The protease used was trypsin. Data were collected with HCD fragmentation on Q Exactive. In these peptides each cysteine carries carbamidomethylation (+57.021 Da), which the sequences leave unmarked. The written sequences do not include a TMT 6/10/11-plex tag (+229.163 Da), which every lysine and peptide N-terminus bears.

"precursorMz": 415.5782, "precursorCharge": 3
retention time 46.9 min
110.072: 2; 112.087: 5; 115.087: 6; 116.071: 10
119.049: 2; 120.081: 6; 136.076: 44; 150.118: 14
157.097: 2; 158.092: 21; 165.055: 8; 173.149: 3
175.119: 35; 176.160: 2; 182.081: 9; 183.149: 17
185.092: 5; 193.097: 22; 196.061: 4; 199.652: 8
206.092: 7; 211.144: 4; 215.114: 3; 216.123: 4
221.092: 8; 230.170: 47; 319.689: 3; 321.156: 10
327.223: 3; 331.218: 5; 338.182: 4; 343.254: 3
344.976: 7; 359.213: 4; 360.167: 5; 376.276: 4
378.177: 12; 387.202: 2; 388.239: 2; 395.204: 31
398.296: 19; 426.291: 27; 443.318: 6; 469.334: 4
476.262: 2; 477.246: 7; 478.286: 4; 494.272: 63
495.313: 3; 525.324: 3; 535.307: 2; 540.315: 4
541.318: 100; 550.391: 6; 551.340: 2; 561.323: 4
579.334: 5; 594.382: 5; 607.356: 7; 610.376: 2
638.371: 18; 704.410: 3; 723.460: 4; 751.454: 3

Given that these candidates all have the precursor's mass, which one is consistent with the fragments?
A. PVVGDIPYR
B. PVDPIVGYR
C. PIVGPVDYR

The answer is B.

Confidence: secure
Marked peaks: imm. R-NH3 = 112.087, imm. Y = 136.076, VG internal = 157.097, y1-NH3 = 158.092, y1 = 175.119, PI-CO internal = 183.149, GY-CO internal = 193.097, PI internal = 211.144, GY internal = 221.092, whole tag = 230.170, y2-NH3 = 321.156, b1 = 327.223, y2 = 338.182, y3-NH3 = 378.177, y3 = 395.204, a2 = 398.296, b2 = 426.291, y4-H2O = 476.262, y4-NH3 = 477.246, y4 = 494.272, b3 = 541.318, y5 = 607.356, a4 = 610.376, b4 = 638.371, y6 = 704.410, a5 = 723.460, b5 = 751.454